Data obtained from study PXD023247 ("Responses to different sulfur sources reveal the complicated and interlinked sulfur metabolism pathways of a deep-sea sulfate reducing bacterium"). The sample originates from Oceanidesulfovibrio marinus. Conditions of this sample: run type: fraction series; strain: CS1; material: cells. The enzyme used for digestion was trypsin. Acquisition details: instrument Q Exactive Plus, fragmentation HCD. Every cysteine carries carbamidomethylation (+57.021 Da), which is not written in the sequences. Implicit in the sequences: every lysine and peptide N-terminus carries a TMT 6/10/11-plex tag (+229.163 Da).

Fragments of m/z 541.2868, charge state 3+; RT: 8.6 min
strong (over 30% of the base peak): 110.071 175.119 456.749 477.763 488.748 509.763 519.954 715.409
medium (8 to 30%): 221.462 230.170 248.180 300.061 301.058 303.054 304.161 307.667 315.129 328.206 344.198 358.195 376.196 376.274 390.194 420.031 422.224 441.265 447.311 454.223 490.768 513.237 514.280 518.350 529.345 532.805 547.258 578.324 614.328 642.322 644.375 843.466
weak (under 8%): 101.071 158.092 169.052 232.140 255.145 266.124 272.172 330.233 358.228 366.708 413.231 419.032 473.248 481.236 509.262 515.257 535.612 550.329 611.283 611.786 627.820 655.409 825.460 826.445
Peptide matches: {"QM(ox)HHQADQILR": "almost certain"}
Modified residues: oxidation on M2 | Monoisotopic mass: 1620.8357 Da | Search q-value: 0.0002 | From protein: HDOD domain-containing protein (DQK91_14645, A0A6P1ZI06) | Species: Oceanidesulfovibrio marinus | Observed mass: 1620.839 Da | Residues the ladder does not order: M2-H3
Assigned peaks: 101.071 immonium Q; 110.071 immonium H; 158.092 y1-17; 175.119 y1; 230.170 whole tag; 315.129 QAD internal; 330.233 a1; 358.228 b1; 390.194 b4^2+; 413.231 y7-18^2+; 441.265 b2-64; 454.223 b5^2+; 490.768 y8^2+; 519.954 precursor-64^3+; 529.345 y4; 535.612 precursor-17^3+; 547.258 b7^2+; 578.324 b3-64; 611.283 b8^2+; 611.786 b8^2+ isotope; 614.328 a3; 642.322 b3; 644.375 y5; 715.409 y6; 825.460 y7-18; 826.445 y7-17; 843.466 y7